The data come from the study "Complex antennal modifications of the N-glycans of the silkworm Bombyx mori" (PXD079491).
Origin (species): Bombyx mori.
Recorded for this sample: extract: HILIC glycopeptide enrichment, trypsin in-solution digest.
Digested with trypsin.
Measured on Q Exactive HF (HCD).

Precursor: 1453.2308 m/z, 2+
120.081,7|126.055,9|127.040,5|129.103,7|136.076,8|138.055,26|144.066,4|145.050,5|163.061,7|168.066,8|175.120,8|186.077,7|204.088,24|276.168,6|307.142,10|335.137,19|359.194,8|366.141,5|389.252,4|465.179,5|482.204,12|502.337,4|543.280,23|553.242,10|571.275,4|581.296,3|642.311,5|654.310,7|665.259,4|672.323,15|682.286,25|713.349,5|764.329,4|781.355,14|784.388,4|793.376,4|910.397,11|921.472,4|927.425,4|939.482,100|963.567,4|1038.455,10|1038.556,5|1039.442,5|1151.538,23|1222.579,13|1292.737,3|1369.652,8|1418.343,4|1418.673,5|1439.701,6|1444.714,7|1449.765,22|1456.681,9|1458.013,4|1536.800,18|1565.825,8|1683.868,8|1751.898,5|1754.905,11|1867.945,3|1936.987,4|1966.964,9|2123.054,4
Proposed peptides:
* (cam)-NYFAEVEQIAFSPSNLVPGIEPSPDK (confidence 75%)
Measured neutral mass: 2904.447 Da
Assignments: 359.194 [y3 +PDK], 543.280 [y5 +PS], 672.323 [y6 +E], 939.482 [y9 +PGI], 1038.556 [y10 +V], 1449.765 [y14], 1536.800 [y15 +S], 1683.868 [y16 +F], 1754.905 [y17 +A], 335.137 [b2 +(cam)-NY], 482.204 [b3 +F], 553.242 [b4 +A], 682.286 [b5 +E], 781.355 [b6 +V], 910.397 [b7 +E], 1038.455 [b8 +Q], 1151.538 [b9 +I], 1222.579 [b10 +A], 1369.652 [b11 +F], 1456.681 [b12 +S], 1966.964 [b17], 129.103 [y1-H2O], 654.310 [y6-H2O], 921.472 [y9-H2O], 465.179 [b3-NH3], 665.259 [b5-NH3], 764.329 [b6-NH3], 307.142 [a2], 1444.714 [parent-NH3²⁺], 581.296 [int. PGIEPS], 120.081 [imm. F], 136.076 [imm. Y]